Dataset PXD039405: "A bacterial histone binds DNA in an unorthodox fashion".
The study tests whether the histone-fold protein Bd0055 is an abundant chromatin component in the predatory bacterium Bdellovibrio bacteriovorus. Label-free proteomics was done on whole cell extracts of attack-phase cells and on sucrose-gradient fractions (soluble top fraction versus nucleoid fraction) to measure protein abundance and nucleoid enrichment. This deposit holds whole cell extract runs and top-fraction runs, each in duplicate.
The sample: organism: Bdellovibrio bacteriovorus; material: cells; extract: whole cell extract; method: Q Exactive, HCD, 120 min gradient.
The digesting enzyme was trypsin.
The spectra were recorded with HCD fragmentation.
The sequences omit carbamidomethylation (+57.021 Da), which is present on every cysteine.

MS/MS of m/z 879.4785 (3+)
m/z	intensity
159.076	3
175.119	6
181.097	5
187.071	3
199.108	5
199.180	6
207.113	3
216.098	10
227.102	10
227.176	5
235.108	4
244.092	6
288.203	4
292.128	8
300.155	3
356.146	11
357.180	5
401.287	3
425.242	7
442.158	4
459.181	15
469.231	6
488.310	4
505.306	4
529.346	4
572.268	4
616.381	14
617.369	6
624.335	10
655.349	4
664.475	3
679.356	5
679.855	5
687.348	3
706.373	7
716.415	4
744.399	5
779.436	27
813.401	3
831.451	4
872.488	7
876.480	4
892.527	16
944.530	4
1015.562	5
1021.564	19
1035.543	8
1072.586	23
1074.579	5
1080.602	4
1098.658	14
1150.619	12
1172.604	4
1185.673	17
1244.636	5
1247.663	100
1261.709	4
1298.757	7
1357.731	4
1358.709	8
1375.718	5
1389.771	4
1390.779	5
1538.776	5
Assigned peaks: 1247.663 is y10, 779.436 is y6, 1021.564 is y8, 892.527 is y7, 616.381 is y5, 1098.658 is b10, 1150.619 is y9, 356.146 is int PEE, 227.102 is int PE, 624.335 is y10++, 216.098 is int SQ, 292.128 is int YQ, 1358.709 is y11-NH3, 425.242 is int PVLD, 175.119 is y1, 469.231 is int PEEL, 199.180 is a2, 1375.718 is y11, 1390.779 is b12 13C, 679.855 is y11-NH3++, 199.108 is int PE-CO, 679.356 is y11-H2O++, 227.176 is b2, 1538.776 is y12, 1389.771 is b12, 288.203 is y2, 1261.709 is b11, 529.346 is y4, 505.306 is b9-H2O++, 235.108 is int AY, 401.287 is y3, 207.113 is int AY-CO, 664.475 is b6
Possible identities:
* ILKPVLDFTAYQPEELYSQILR: highly likely, 90%
PTMs: none
Precursor mass error: -4.7 ppm
Intensity explained: 65%
Bond coverage: 14 of 21
Precursor neutral mass: 2635.414 Da
Residues whose order the peaks leave open: K3-L6, D7-A10